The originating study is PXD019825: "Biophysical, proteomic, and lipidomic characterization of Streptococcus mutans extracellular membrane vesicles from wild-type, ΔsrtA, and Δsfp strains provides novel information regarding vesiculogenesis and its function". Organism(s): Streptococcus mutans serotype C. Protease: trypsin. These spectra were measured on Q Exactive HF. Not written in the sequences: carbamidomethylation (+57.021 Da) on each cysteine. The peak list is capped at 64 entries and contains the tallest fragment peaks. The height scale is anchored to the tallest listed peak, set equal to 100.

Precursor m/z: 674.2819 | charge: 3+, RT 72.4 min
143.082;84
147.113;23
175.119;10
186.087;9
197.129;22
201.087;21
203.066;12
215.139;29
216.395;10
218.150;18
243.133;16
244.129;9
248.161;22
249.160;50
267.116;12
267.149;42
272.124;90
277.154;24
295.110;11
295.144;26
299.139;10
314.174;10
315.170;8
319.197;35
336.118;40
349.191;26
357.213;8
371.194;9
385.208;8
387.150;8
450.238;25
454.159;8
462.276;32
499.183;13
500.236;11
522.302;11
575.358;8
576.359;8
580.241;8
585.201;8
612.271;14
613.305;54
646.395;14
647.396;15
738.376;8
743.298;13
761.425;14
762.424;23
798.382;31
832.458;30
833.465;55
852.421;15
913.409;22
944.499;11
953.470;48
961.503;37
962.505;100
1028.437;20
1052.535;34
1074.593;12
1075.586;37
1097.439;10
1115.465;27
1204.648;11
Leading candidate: LYYGDMYSDDGQYMATK (confidence 99%)
Mods: none
Monoisotopic mass: 2019.8230 Da
Precursor error: +0.4 ppm
Bond coverage: 11 of 16
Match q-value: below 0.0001
Protein match: Glucosyltransferase-S (gtfD, P49331)
Residues: 653-669
Marked peaks: y1 at 147.113, y2 at 248.161, a2 at 249.160, b2 at 277.154, y3 at 319.197, int(YGD) at 336.118, y4 at 450.238, int(YYGD) at 499.183, b5 at 612.271, y5 at 613.305, y7 at 798.382, y8 at 913.409, y9 at 1028.437, y10 at 1115.465
Likely interfering peptide: AAEIEADAILMAK, charge 2, m/z 673.36; its peaks: b2 at 143.082, y2 at 218.150, b3 at 272.124, y3 at 349.191, b4 at 385.208, y4 at 462.276, y5 at 575.358, y6 at 646.395, y7 at 761.425, y8 at 832.458, y9 at 961.503, y10 at 1074.593